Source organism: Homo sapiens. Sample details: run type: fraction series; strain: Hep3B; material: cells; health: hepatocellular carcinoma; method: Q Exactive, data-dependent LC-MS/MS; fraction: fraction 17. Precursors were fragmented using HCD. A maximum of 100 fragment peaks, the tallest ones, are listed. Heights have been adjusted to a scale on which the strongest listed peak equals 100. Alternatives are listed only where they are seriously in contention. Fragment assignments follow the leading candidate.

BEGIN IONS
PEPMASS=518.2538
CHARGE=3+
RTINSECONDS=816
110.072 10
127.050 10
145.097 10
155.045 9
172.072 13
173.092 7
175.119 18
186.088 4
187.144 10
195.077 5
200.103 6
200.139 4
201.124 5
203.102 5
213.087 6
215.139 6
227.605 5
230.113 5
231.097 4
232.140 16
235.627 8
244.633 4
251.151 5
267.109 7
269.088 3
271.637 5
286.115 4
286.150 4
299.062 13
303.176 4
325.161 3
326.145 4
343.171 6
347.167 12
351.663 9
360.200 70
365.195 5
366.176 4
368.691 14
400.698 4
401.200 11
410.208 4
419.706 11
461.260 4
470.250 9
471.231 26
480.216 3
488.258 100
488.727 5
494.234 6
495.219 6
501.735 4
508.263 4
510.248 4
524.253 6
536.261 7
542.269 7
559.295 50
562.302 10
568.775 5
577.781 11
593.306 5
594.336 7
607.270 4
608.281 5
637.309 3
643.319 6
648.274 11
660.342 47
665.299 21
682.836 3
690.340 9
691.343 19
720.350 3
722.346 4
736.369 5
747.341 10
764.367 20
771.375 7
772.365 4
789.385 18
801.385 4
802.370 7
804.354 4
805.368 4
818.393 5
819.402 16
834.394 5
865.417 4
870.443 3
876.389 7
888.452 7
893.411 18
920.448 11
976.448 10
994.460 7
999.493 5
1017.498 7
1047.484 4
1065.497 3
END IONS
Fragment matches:
ion	m/z
y1 +R	175.119
y2 +Q	303.176
y3 +G	360.200
y4 +Q	488.258
y4++	244.633
y5 +A	559.295
y6 +T	660.342
y7 +E	789.385
y8 +V	888.452
y9 +E	1017.498
y10++ +H	577.781
y12++ +NL	691.343
b2 +GN	172.072
b3 +N	286.115
b5 +LH	536.261
b6 +E	665.299
b7 +V	764.367
b8 +E	893.411
b9 +T	994.460
b10 +A	1065.497
y2-NH3	286.150
y3-NH3	343.171
y4-H2O	470.250
y4-NH3	471.231
y5-NH3	542.269
y5-NH3++	271.637
y6-NH3	643.319
y7-H2O	771.375
y7-NH3	772.365
y8-H2O	870.443
y9-H2O	999.493
y10-H2O++	568.775
y12-NH3++	682.836
b2-NH3	155.045
b3-NH3	269.088
b6-NH3	648.274
b7-NH3	747.341
b8-NH3	876.389
b9-H2O	976.448
b9-H2O++	488.727
b10-H2O	1047.484
a5	508.263
a6	637.309
a7	736.369
a8	865.417
internal TA-CO	145.097
internal TA	173.092
internal QG	186.088
internal AQ	200.103
internal ET-CO	203.102
internal ET-H2O	213.087
internal ET	231.097
internal LH	251.151
internal HE	267.109
internal NLH	365.195
internal HEV	366.176
internal VETA	401.200
internal NLHE	494.234
internal HEVE	495.219
imm. H	110.072
Interpretation: GNNLHEVETAQGQR, 99%
Modified residues: none
Elemental formula: C62H101N23O24
Backbone bonds with an ion: 12 of 13
Protein's organism: Homo sapiens
Neutral mass: 1551.740 Da